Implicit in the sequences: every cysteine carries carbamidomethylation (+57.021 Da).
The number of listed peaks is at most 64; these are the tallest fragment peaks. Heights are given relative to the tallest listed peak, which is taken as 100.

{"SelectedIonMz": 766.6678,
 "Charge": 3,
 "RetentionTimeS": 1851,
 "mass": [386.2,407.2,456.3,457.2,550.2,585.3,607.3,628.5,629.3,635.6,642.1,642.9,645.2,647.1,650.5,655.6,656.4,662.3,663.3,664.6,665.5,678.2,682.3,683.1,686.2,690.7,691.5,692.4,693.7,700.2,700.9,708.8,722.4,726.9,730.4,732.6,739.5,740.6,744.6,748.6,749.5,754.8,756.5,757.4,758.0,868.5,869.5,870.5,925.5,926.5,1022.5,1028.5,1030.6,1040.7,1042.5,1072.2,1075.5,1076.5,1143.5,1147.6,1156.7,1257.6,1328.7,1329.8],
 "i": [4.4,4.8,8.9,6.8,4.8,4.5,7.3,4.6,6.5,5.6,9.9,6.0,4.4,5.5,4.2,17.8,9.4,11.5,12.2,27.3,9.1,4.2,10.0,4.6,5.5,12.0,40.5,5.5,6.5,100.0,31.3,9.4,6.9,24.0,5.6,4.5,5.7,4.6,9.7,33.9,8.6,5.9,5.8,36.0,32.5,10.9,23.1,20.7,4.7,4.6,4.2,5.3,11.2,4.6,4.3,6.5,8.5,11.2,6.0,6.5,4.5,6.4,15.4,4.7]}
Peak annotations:
ion	m/z
y6	739.5
y8 +EC	1028.5
y9 +D	1143.5
y11²⁺ +DI	686.2
y17²⁺	1030.6
b9	1042.5
b12²⁺ +IDE	700.2
b17²⁺	1022.5
b17³⁺	682.3
b18²⁺ +V	1072.2
y6-NH3	722.4
b12-H2O²⁺	691.5
Match: THNGKTCQDIDECLEQNVH (confidence 0.99)
Mods: only the fixed ones
Elemental formula: C91H144N30O36S2
Theoretical neutral mass: 2296.9801 Da
Explained intensity: 27%
Bond coverage: 9 of 18
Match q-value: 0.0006
Specificity: one end was not made by the enzyme
Order not shown by the fragments: T1-H2, N3-Q8, L14-N17

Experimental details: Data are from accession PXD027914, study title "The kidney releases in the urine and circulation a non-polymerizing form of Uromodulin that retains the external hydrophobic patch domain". Species sampled: Homo sapiens. Sample details: method: Orbitrap Fusion Lumos, chymotrypsin digest, CID. The proteins were cleaved with chymotrypsin. Precursor fragmentation: CID. Fragments were measured at unit resolution, so match them within 0.5 m/z.